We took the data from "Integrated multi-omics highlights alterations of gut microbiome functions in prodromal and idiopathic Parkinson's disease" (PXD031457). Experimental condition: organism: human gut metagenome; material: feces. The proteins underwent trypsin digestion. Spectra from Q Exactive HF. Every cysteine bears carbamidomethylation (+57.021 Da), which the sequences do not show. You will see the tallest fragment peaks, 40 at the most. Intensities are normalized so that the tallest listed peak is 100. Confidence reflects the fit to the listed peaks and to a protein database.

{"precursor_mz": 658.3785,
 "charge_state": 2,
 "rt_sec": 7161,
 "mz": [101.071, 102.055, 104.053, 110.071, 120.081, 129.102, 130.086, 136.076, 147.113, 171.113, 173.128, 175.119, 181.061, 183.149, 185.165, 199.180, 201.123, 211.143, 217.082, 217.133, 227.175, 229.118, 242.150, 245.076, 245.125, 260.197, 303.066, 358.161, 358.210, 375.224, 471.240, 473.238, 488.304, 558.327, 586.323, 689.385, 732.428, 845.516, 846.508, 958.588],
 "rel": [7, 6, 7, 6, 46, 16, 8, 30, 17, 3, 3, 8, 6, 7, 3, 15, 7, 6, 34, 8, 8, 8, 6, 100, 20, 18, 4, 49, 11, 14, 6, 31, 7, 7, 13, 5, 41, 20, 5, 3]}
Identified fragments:
245.076  b2
358.161  b3
120.081  imm(F)
732.428  y6
217.082  a2
473.238  int(PFID)
845.516  y7
260.197  y2
147.113  y1
129.102  y1-18
199.180  int(LL-28)
375.224  y3
586.323  int(PFIDL)
358.210  y6-17^2
229.118  int(ID)
227.175  int(LL)
130.086  y1-17
488.304  y4
201.123  int(ID-28)
183.149  int(IP-28)
471.240  b4
102.055  imm(E)
211.143  int(IP)
958.588  y8
Call: DELLIPFIDLK
Probability correct: 99%
Error: -0.8 ppm
Matched intensity: 79%
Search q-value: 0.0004
Observed mass: 1314.742 Da
Residues the ladder does not order: D1-E2, P6-F7